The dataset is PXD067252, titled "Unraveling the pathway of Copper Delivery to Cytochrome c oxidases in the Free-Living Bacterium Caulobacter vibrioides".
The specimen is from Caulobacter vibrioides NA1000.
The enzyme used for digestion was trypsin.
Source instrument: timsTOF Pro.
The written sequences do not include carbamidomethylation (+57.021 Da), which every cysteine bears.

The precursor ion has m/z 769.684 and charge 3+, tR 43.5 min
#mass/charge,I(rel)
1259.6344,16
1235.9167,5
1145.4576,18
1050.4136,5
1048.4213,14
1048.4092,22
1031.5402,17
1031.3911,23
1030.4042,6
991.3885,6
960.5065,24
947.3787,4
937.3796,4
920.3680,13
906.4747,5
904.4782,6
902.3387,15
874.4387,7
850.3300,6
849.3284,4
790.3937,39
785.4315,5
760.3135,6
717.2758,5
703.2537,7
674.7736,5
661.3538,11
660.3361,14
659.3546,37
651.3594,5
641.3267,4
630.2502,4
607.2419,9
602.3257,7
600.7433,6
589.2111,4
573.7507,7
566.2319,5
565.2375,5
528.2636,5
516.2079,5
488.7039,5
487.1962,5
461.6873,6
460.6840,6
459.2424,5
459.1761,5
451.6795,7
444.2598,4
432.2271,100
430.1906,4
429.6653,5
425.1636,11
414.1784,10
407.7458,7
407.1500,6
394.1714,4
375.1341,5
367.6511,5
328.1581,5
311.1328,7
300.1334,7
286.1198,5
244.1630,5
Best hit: QAQMM[+15.9949]QDAAGPMAGLMGGLPGMK
Conf.: 55%
Next best: QAQM[+15.9949]MQDAAGPMAGLMGGLPGMK [40%]
Protein match: Nucleoid-associated protein CCNA_00269 (CCNA_00269, B8GYD9)
Taxon: Caulobacter vibrioides
Explained peaks, assuming the first: 432.2271 y4+, 790.3937 y8+, 659.3546 y7+, 960.5065 y10+, 1031.3911 b10-NH3+, 1145.4576 b11+, 1031.5402 y11+, 1259.6344 y13+, 902.3387 b8-H2O+, 1048.4213 b10+, 920.3680 b8+, 602.3257 y6+, 311.1328 b3-NH3+, 991.3885 b9+, 1030.4042 b10-H2O+, 286.1198 internal GPM, 328.1581 b3+, 717.2758 b6-NH3+, 849.3284 b7+, 589.2111 b5-NH3+